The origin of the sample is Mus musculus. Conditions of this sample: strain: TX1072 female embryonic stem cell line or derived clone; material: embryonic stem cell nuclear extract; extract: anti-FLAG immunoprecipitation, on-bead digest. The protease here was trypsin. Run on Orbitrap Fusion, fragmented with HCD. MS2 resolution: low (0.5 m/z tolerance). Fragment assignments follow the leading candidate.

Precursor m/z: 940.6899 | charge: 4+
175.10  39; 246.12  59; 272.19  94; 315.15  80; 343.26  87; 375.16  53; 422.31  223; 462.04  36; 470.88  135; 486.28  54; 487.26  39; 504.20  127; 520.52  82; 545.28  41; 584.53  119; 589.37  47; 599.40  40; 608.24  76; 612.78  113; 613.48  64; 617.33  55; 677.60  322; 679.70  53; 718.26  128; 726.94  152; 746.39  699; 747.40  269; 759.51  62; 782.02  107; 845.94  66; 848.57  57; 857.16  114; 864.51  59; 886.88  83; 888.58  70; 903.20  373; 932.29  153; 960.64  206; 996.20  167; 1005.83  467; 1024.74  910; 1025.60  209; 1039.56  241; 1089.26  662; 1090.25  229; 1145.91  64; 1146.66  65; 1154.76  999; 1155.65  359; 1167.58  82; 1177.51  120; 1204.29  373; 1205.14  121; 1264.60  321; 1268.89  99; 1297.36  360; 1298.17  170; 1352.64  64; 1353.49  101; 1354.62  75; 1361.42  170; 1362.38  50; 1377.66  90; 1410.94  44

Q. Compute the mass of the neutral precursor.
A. The value is 3758.730 Da, the product of (m/z − 1.00728) and 4.

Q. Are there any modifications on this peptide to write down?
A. No, there is none to report.

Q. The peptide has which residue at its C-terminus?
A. Residue: tyrosine (Y).

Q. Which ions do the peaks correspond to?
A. 1377.66 is y11, 782.02 is y14++, 845.94 is y15++, 903.20 is y16++, 960.64 is y17++, 996.20 is y18++, 1024.74 is y19++, 1089.26 is y20++, 1154.76 is y21++, 1204.29 is y22++, 1268.89 is y23++, 1297.36 is y24++, 1361.42 is y25++, 1410.94 is y26++, 1005.83 is y28+++, 545.28 is b4, 746.39 is b6, 422.31 is b7++, 470.88 is b8++, 1039.56 is b9, 520.52 is b9++, 1167.58 is b10, 584.53 is b10++, 612.78 is b11++, 1353.49 is b12, 677.60 is b12++, 726.94 is b13++, 857.16 is b15++, 747.40 is b6 iso1, 1354.62 is b12 iso1

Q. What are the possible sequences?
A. RPQYSNPPVQGEVMEGADNQGAGEQGRPVRQNMY
Confidence: 99%

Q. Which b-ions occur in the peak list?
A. b4, b6, b7, b8, b9, b10, b11, b12, b13 and b15.